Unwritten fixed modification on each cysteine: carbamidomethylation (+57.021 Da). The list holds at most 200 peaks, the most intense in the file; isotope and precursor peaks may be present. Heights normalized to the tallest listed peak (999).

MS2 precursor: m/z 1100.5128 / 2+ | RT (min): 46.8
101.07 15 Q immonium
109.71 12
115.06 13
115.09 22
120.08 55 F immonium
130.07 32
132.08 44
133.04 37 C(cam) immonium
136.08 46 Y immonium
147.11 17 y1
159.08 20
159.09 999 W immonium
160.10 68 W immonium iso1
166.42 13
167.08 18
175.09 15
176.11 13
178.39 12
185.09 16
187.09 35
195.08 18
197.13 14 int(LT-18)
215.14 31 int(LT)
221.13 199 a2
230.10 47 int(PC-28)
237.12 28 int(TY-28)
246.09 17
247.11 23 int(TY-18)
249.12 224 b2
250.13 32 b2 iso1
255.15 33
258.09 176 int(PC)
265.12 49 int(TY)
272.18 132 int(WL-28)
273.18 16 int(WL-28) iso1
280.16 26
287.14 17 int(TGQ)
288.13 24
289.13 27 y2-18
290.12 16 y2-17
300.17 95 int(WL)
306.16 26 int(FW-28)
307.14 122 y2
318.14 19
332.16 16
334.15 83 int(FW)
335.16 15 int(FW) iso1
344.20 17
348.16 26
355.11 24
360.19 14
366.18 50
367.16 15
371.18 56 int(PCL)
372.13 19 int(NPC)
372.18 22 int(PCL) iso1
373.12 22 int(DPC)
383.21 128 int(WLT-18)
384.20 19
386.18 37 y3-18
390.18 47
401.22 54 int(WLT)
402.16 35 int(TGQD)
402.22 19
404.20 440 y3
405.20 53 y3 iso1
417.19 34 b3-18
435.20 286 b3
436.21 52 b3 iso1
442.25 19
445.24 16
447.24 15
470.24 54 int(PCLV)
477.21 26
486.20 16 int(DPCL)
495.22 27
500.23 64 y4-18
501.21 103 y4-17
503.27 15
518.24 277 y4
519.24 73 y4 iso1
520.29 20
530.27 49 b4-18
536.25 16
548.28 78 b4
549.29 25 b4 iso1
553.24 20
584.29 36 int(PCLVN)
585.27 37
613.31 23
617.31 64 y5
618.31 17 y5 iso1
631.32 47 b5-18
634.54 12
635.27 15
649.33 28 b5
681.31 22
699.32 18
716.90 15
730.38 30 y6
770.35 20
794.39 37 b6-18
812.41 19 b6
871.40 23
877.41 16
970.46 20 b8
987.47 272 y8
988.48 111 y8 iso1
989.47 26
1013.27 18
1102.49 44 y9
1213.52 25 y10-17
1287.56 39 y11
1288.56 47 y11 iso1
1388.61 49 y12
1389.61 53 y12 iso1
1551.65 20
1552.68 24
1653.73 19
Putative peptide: TFWLTYTGQDPCLVNPCK (prob. 99%)
Mass error: -0.8 ppm
Matched intensity: 83%
Protein's organism: Salmo salar
Observed mass: 2199.011 Da
Order not fixed by the main ion series: T1-F2, P11-C12

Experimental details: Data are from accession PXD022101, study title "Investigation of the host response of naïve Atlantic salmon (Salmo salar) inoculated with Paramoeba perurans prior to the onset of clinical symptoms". The biological material was derived from Salmo salar. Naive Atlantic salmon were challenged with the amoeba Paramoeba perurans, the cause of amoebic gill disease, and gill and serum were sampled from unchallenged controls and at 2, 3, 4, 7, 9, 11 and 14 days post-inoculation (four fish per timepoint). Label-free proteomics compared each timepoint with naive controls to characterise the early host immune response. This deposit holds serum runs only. Conditions of this sample: material: blood serum. Peptides were generated by digestion with trypsin. Acquired on Q Exactive with HCD.